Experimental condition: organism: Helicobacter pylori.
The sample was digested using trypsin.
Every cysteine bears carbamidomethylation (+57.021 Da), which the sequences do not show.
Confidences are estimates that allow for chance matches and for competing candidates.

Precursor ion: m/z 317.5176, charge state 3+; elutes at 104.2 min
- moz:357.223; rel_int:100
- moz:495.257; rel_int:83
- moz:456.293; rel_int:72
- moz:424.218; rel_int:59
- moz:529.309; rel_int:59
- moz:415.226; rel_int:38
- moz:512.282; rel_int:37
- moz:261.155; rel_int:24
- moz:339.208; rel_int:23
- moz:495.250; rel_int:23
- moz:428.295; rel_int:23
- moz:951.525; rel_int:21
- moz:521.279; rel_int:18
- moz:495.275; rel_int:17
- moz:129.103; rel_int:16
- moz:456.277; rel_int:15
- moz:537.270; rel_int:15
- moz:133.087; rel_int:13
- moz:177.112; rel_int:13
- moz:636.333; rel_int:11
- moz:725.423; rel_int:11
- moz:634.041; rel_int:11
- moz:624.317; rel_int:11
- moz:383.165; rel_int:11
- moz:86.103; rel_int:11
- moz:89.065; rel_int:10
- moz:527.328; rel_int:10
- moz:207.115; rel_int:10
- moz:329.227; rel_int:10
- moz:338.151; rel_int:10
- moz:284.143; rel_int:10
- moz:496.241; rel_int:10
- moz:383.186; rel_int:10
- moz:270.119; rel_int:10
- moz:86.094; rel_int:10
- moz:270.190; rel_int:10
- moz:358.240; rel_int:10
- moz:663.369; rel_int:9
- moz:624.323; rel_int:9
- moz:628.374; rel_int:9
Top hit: RLSVAYNK (very high, 99%)
Monoisotopic mass: 949.5345 Da
Mass error: -3.7 ppm
Matched intensity: 47%
Bonds covered: 5 of 7
Marked peaks:
261.155	y2
424.218	y3
495.257	y4
270.190	b2
357.223	b3
456.293	b4
527.328	b5
129.103	y1-H2O
329.227	a3
428.295	a4
86.094	imm L/I